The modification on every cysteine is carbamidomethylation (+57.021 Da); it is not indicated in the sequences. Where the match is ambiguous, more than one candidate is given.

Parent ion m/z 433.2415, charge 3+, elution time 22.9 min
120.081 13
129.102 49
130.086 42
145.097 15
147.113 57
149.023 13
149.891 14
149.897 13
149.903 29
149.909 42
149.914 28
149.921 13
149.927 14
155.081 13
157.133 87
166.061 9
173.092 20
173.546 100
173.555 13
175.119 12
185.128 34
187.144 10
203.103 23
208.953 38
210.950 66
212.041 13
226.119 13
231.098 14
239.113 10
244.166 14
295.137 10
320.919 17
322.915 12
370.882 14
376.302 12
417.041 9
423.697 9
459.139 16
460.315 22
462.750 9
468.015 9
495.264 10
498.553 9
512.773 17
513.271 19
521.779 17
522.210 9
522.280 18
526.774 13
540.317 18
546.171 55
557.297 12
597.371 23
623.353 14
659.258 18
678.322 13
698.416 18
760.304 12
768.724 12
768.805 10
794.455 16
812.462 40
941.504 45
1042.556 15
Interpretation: LAATENTHTLVK
Confidence in the match: 99%
Other possibilities: none found
Modified residues: none; Calculated monoisotopic mass: 1296.7038 Da; Cleavages seen: 9 of 11; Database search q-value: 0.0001; Protein match: TNFAIP3 interacting protein 3 (Tnip3, A0A1D5RMN0); Species: Mus musculus
Matched peaks: 147.113 is y1, 460.315 is y4, 597.371 is y5, 698.416 is y6, 812.462 is y7, 941.504 is y8, 1042.556 is y9, 521.779 is y9 2+, 557.297 is y10 2+, 185.128 is b2, 526.774 is b10 2+, 129.102 is y1-H2O, 130.086 is y1-NH3, 794.455 is y7-H2O, 512.773 is y9-H2O 2+, 513.271 is y9-NH3 2+, 157.133 is a2, 522.280 is y9 2+ isotope

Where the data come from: The biological source of the sample is Mus musculus. The sample: material: macrophage protein extract; treatment: LPS stimulation overnight; dose: 500 ng/ml LPS; extract: immunoprecipitation with biotinylated monoclonal antibody. enzyme=trypsin. Setup: Orbitrap Fusion Lumos, HCD.